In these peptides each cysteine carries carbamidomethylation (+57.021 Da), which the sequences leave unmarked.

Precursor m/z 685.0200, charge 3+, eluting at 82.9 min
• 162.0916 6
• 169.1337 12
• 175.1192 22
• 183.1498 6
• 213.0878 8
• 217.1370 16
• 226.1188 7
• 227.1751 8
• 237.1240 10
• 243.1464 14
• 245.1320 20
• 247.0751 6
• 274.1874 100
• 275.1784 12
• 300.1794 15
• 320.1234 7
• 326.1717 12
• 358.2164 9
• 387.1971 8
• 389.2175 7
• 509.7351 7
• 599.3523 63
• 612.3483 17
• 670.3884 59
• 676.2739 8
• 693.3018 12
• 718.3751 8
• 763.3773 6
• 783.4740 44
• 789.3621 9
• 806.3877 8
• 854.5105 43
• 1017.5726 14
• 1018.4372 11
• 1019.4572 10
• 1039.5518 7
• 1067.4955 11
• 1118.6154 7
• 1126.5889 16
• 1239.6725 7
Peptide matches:
  AK(+43.01)FGDMLETYAIAPIDVR | 75%
  (+43.01)-AKFGDMLETYAIAPIDVR | 15%
Fragment matches (top candidate):
175.1192,y1
274.1874,y2
389.2175,y3
599.3523,y5
300.1794,y5++
670.3884,y6
783.4740,y7
854.5105,y8
1017.5726,y9
1118.6154,y10
243.1464,b2
693.3018,b6
806.3877,b7
226.1188,b2-NH3
676.2739,b6-NH3
789.3621,b7-NH3
1019.4572,b9-NH3
509.7351,b9-H2O++
217.1370,internal ML-CO
245.1320,internal ML
247.0751,internal DM
320.1234,internal FGD
326.1717,internal PID

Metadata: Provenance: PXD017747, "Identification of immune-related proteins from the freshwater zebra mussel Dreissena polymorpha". The sample was prepared from Dreissena polymorpha. Proteolytic enzyme: trypsin. MS/MS acquired on Q Exactive HF.